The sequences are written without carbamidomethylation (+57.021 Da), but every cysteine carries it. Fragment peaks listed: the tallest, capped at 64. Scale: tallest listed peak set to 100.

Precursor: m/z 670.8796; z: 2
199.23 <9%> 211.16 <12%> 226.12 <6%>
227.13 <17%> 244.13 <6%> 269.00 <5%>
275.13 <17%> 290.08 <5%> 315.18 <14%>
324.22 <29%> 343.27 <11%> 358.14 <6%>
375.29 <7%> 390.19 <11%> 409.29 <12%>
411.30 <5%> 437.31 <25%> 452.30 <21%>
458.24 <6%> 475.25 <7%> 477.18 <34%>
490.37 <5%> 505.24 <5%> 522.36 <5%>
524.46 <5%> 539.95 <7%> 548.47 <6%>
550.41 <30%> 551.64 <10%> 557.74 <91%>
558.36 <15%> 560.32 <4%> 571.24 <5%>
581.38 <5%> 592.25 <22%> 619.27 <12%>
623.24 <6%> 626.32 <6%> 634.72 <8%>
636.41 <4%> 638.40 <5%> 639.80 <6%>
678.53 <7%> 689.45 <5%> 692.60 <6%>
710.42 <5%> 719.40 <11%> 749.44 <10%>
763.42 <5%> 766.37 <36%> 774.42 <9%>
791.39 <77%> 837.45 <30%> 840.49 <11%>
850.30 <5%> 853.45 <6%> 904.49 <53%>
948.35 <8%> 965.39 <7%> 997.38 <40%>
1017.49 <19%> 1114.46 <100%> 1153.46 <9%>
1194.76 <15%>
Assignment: LLPLLQADSDGAK
Est. probability: 99%
Runners-up: -
Modifications: none
Chemical formula: C59H101N15O20
Theoretical neutral mass: 1339.7347 Da
Precursor mass error: +7.4 ppm
Matched intensity: 58%
Bonds covered: 10 of 12
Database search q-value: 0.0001
Labelled peaks:
199.23 <9%>[a2] 211.16 <12%>[none] 226.12 <6%>[none]
227.13 <17%>[b2] 244.13 <6%>[none] 269.00 <5%>[none]
275.13 <17%>[y3] 290.08 <5%>[none] 315.18 <14%>[none]
324.22 <29%>[b3] 343.27 <11%>[none] 358.14 <6%>[none]
375.29 <7%>[none] 390.19 <11%>[y4] 409.29 <12%>[a4]
411.30 <5%>[none] 437.31 <25%>[b4] 452.30 <21%>[none]
458.24 <6%>[none] 475.25 <7%>[none] 477.18 <34%>[y5]
490.37 <5%>[none] 505.24 <5%>[none] 522.36 <5%>[a5]
524.46 <5%>[none] 539.95 <7%>[none] 548.47 <6%>[none]
550.41 <30%>[b5] 551.64 <10%>[none] 557.74 <91%>[y11++]
558.36 <15%>[none] 560.32 <4%>[none] 571.24 <5%>[none]
581.38 <5%>[none] 592.25 <22%>[y6] 619.27 <12%>[none]
623.24 <6%>[none] 626.32 <6%>[none] 634.72 <8%>[none]
636.41 <4%>[none] 638.40 <5%>[none] 639.80 <6%>[none]
678.53 <7%>[b6] 689.45 <5%>[none] 692.60 <6%>[none]
710.42 <5%>[none] 719.40 <11%>[none] 749.44 <10%>[b7]
763.42 <5%>[none] 766.37 <36%>[none] 774.42 <9%>[none]
791.39 <77%>[y8] 837.45 <30%>[none] 840.49 <11%>[none]
850.30 <5%>[none] 853.45 <6%>[none] 904.49 <53%>[y9]
948.35 <8%>[none] 965.39 <7%>[none] 997.38 <40%>[none]
1017.49 <19%>[y10] 1114.46 <100%>[y11] 1153.46 <9%>[none]
1194.76 <15%>[b12]

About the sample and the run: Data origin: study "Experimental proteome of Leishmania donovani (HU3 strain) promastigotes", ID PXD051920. organism=Leishmania donovani. Protein cleavage by trypsin. MS/MS acquired on LTQ Orbitrap Velos. Fragment m/z values are accurate only to about 0.5.